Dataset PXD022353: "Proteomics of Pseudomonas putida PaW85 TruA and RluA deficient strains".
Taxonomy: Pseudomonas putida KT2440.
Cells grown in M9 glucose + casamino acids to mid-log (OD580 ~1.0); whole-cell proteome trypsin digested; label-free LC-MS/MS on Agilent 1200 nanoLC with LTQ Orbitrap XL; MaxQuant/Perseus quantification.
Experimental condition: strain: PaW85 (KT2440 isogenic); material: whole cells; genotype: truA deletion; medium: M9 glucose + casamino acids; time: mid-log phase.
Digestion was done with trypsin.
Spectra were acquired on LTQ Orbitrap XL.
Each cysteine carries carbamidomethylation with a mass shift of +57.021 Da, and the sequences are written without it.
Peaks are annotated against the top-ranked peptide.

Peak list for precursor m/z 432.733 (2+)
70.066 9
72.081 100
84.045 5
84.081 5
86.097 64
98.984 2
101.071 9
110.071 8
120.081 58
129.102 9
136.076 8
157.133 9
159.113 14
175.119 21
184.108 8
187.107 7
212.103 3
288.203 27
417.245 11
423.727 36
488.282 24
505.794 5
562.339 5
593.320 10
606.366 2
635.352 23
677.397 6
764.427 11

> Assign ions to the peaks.
y1 (175.119); y2 (288.203); y3 (417.245); y4 (488.282); y5 (635.352); b2-H2O (212.103); a1 (101.071); precursor-H2O++ (423.727); immonium E-H2O (84.045); immonium L/I (86.097); immonium F (120.081)

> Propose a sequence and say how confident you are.
1. QTFAELR (99%)